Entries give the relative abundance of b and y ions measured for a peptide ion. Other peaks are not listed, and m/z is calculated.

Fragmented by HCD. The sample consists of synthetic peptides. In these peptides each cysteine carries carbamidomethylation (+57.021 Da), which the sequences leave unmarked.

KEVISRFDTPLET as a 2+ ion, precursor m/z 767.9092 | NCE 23
249.1081 4 y2
258.1448 2 b2
357.2133 4 b3
459.2449 22 y4
470.2973 3 b4
538.7904 2 b9²⁺
560.2926 12 y5
587.3168 5 b10²⁺
643.8588 26 b11²⁺
708.3801 100 b12²⁺
713.4304 2 b6
860.4988 1 b7
975.5258 12 b8
978.4891 1 y8
1065.5211 4 y9
1076.5735 16 b9
1178.6052 3 y10
1277.6736 4 y11
1286.7103 4 b11
1406.7162 3 y12

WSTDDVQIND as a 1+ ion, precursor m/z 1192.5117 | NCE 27
248.0877 11 y2
489.2303 51 y4
490.1932 11 b4
588.2988 10 y5
605.2202 37 b5
704.2886 44 b6
832.3472 87 b7
919.4003 11 y8
945.4312 100 b8
1059.4741 39 b9

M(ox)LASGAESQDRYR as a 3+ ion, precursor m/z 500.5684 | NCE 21
261.1267 19 b2
332.1638 9 b3
412.7041 2 y6²⁺
419.1959 1 b4
477.2254 4 y7²⁺
512.7440 4 y8²⁺
541.2547 12 y9²⁺
584.7707 48 y10²⁺
620.2892 100 y11²⁺
676.8313 12 y12²⁺

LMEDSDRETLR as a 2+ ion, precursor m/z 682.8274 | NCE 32
175.1190 66 y1
245.1318 17 b2
288.2030 3 y2
337.7008 62 y5²⁺
374.1744 5 b3
389.2507 16 y3
395.2143 12 y6²⁺
438.7303 100 y7²⁺
496.2438 31 y8²⁺
518.2933 13 y4
560.7651 11 y9²⁺
626.2853 16 y10²⁺
691.2603 4 b6
847.3615 3 b7
976.4041 7 b8
1077.4517 8 b9
1190.5358 14 b10

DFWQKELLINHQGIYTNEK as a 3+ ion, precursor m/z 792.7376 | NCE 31
147.1128 43 y1
263.1026 22 b2
276.1554 19 y2
390.1983 30 y3
449.1819 32 b3
491.2460 38 y4
545.2698 35 y9²⁺
577.2405 11 b4
602.2913 24 y10²⁺
654.3093 43 y5
658.8333 8 y11²⁺
712.8697 11 b11²⁺
715.3754 14 y12²⁺
767.3934 14 y6
771.9174 16 y13²⁺
776.8990 8 b12²⁺
805.4097 11 b13²⁺
824.4149 100 y7
834.3781 30 b6
836.4387 30 y14²⁺
861.9517 8 b14²⁺
900.4861 43 y15²⁺
943.4834 5 b15²⁺
947.4622 38 b7
952.4734 41 y8
964.5154 22 y16²⁺
1057.5551 16 y17²⁺
1060.5463 22 b8
1089.5323 24 y9
1173.6302 8 b9
1203.5753 24 y10
1287.6732 11 b10
1316.6593 8 y11

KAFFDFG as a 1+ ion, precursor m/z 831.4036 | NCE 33
200.1394 24 b2
223.1077 36 y2
338.1347 15 y3
347.2078 96 b3
485.2031 9 y4
494.2762 79 b4
609.3031 100 b5
632.2715 7 y5
703.3086 3 y6
756.3715 28 b6

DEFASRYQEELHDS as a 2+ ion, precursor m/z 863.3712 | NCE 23
245.0768 4 b2
358.1357 48 y3
392.1452 2 b3
463.1823 1 b4
471.2198 18 y4
600.2624 9 y5
628.2650 5 b10²⁺
632.2836 1 y10²⁺
667.8022 3 y11²⁺
684.8069 1 b11²⁺
706.3155 3 b6
729.3050 6 y6
741.3364 14 y12²⁺
753.3364 76 b12²⁺
805.8577 25 y13²⁺
810.8499 100 b13²⁺
857.3635 2 y7
869.3788 3 b7
997.4374 5 b8
1020.4269 3 y8
1126.4800 7 b9
1255.5226 14 b10
1368.6067 30 b11

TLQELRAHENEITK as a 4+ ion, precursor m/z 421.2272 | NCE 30
147.1128 87 y1
215.1390 36 b2
248.1605 69 y2
343.1976 5 b3
360.1928 5 b9³⁺
361.2445 18 y3
371.2163 26 b6²⁺
404.2228 21 y10³⁺
435.7194 5 y7²⁺
447.2370 15 y11³⁺
471.2380 5 y8²⁺
472.2402 5 b4
478.9160 15 b12³⁺
489.9232 26 y12³⁺
527.6179 23 y13³⁺
549.2885 10 y9²⁺
596.8071 18 b10²⁺
604.3301 26 y5
605.8306 38 y10²⁺
661.3284 36 b11²⁺
670.3519 100 y11²⁺
733.3727 26 y6
734.3812 59 y12²⁺